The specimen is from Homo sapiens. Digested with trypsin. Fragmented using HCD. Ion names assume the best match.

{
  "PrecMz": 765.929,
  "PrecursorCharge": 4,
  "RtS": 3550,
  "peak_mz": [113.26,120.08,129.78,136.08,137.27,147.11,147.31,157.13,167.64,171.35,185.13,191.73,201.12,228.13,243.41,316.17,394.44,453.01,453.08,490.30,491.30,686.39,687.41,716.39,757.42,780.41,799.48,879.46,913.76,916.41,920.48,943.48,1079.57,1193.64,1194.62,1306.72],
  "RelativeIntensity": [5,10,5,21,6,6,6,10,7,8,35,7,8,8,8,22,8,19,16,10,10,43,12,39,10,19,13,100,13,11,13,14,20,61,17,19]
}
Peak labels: 147.11 [y1+ +K], 716.39 [y6+], 879.46 [y7+ +Y], 1079.57 [y9+ +SL], 1193.64 [y10+ +N], 1306.72 [y11+ +L], 185.13 [b2+ +LA], 316.17 [b3+ +M], 686.39 [b7+], 799.48 [b8+ +L], 780.41 [y14-H2O++], 157.13 [a2+], 201.12 [internal-SI], 228.13 [internal-LN], 136.08 [imm. Y]
Peptide call: LAMLTGVLLANGTLNASILNSLYNENLVK picked at isotope +1
Estimated probability: 85%
Intensity explained: 67%
Cleavages seen: 10 of 28
Protein: eIF5-mimic protein 2 (BZW1, Q7L1Q6)
Residues the ladder does not order: L1-A2, L4-V7, L9-I18, S21-L22, N24-V28